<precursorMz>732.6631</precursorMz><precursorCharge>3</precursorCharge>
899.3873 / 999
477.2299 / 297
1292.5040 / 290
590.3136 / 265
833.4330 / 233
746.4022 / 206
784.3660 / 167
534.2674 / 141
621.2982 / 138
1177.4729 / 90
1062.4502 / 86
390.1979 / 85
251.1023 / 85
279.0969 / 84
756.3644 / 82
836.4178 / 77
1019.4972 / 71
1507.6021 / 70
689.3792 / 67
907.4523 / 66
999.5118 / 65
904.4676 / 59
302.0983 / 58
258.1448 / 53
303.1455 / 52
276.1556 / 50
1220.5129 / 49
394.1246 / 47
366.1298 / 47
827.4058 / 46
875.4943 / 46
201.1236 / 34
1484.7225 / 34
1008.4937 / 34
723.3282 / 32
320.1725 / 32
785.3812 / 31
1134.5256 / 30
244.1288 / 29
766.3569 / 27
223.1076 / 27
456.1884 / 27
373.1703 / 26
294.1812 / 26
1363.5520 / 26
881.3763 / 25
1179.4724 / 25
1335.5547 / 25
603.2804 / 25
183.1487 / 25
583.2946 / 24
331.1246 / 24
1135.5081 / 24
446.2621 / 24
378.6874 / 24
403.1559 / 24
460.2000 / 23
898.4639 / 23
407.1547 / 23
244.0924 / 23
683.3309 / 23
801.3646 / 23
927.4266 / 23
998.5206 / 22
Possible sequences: {"YRVDSYDYDDASGVISNEK": "99%"}
Formula: C94H138N24O37 | Theoretical neutral mass: 2194.9655 Da | Backbone bonds with an ion: 15 of 18 | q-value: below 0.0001 | Neutral mass: 2194.967 Da | Order taken from the database: Y1-R2, V3-D4, E18-K19
Peak assignments: 201.1236 int(IS), 223.1076 int(SY-CO), 244.0924 int(NE), 244.1288 int(SGV), 251.1023 int(SY), 258.1448 y2-H2O, 276.1556 y2, 279.0969 int(YD), 302.0983 int(DDA), 303.1455 b2-NH3, 320.1725 b2, 331.1246 int(SNE), 366.1298 int(DSY), 373.1703 y3-NH3, 390.1979 y3, 394.1246 int(DYD), 460.2000 y4-NH3, 477.2299 y4, 534.2674 b4, 590.3136 y5, 603.2804 b5-H2O, 621.2982 b5, 689.3792 y6, 746.4022 y7, 756.3644 a6, 766.3569 b6-H2O, 784.3660 b6, 833.4330 y8, 881.3763 b7-H2O, 899.3873 b7, 904.4676 y9, 1019.4972 y10, 1062.4502 b8, 1134.5256 y11, 1177.4729 b9, 1292.5040 b10, 1335.5547 a11, 1363.5520 b11, 1507.6021 b13

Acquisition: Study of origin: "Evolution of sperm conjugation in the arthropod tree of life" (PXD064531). The protease used was trypsin. MS/MS acquired on Orbitrap Fusion Lumos.